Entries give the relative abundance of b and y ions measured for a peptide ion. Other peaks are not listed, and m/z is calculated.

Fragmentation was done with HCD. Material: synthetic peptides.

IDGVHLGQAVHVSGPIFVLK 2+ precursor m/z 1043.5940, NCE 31
```
147.113|254 y1
260.197|356 y2
286.140|205 b3
359.265|248 y3
385.208|94 b4
506.334|460 y4
522.267|954 b5
564.301|275 b11++
613.836|96 b12++
635.351|737 b6
657.352|118 b13++
685.862|323 b14++
692.373|260 b7
716.471|120 y6
734.389|192 b15++
773.492|296 y7
790.931|961 b16++
820.431|304 b8
851.494|602 y16++
860.524|676 y8
864.465|999 b17++
891.468|418 b9
913.999|502 b18++
929.539|389 y18++
959.592|203 y9
970.541|141 b19++
990.537|486 b10
1096.651|435 y10
1127.596|318 b11
1195.720|174 y11
1226.664|380 b12
1266.757|177 y12
1313.696|107 b13
1370.718|170 b14
1451.837|658 y14
1564.921|268 y15
1580.854|84 b16
1727.923|76 b17
```

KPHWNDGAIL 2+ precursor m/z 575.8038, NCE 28
```
132.102|328 y1
226.155|69 b2
245.186|167 y2
418.196|61 b7++
453.714|326 b8++
510.257|298 b9++
788.394|45 y7
835.385|51 b7
906.422|999 b8
1019.506|232 b9
```

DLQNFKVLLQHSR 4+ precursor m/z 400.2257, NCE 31
```
175.119|725 y1
200.109|282 y3++
229.118|184 b2
262.151|395 y2
320.680|268 y5++
377.222|298 y6++
399.210|998 y3
414.575|51 y10+++
426.756|307 y7++
446.251|58 b11+++
490.804|226 y8++
527.268|999 y4
564.338|91 y9++
621.359|72 y10++
640.353|633 y5
753.437|531 y6
852.505|314 y7
```

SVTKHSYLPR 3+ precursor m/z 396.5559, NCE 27
```
175.119|95 y1
187.108|239 b2
272.172|263 y2
274.663|56 y4++
277.158|34 b5++
288.155|10 b3
318.179|14 y5++
320.674|17 b6++
385.256|227 y3
386.709|871 y6++
402.206|10 b7++
450.756|129 y7++
458.748|12 b8++
501.280|999 y8++
548.319|202 y4
550.814|123 y9++
553.309|14 b5
635.351|461 y5
640.341|19 b6
772.410|386 y6
803.405|11 b7
900.505|13 y7
```

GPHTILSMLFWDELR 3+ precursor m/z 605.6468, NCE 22
```
175.119|30 y1
288.203|47 y2
359.680|208 y5++
417.246|107 y3
419.218|201 b8++
433.214|482 y6++
475.760|327 b9++
489.756|148 y7++
506.272|29 b5
532.273|455 y4
549.294|205 b10++
619.356|61 b6
642.334|106 b11++
718.352|999 y5
837.429|335 b8
865.420|802 y6
950.513|405 b9
978.504|117 y7
1097.581|192 b10
```

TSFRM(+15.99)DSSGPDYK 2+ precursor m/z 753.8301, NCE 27
```
147.113|16 y1
310.176|125 y2
492.257|2 b4
522.256|9 y4
579.277|11 y5
599.246|14 b11++
666.309|3 y6
680.777|8 b12++
754.319|999 b6
841.351|2 b7
928.383|9 b8
985.404|8 b9
1197.484|85 b11
1360.547|10 b12
```

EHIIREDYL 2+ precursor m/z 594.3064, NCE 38
```
132.102|125 y1
267.109|964 b2
295.165|64 y2
325.193|11 b5++
380.193|232 b3
410.192|7 y3
447.227|30 b7++
493.277|9 b4
529.785|75 y8++
695.336|380 y5
778.421|14 b6
808.420|985 y6
893.448|207 b7
921.504|999 y7
1056.511|18 b8
1058.563|26 y8
```

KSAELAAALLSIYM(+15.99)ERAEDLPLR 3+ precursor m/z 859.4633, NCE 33
```
175.119|233 y1
216.134|74 b2
287.171|43 b3
288.203|14 y2
385.256|89 y3
416.214|89 b4
485.277|36 y8++
498.340|999 y4
529.298|113 b5
549.799|18 y9++
600.335|109 b6
613.367|40 y5
671.372|74 b7
704.848|17 y11++
742.409|74 y6
804.906|59 y13++
813.446|42 y7
855.493|62 b9
861.448|110 y14++
917.990|115 y15++
953.509|189 y16++
989.027|256 y17++
1024.546|274 y18++
1040.025|52 b19++
1081.088|142 y19++
1145.609|63 y20++
1181.128|117 y21++
1224.644|138 y22++
```

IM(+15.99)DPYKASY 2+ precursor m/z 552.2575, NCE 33
```
182.081|471 y1
261.127|359 b2
269.113|318 y2
340.150|20 y3
364.684|94 y6++
376.154|524 b3
418.205|18 b7++
461.721|33 b8++
468.245|364 y4
473.206|16 b4
495.715|66 y8++
631.309|132 y5
636.270|57 b5
728.361|999 y6
764.365|33 b6
835.402|94 b7
843.388|398 y7
922.434|93 b8
990.424|212 y8
```

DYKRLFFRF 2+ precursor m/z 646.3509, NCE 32
```
166.086|106 y1
507.306|79 y7++
563.294|62 b4
563.811|148 b8++
588.837|999 y8++
616.324|98 y4
729.408|155 y5
823.446|51 b6
970.515|84 b7
```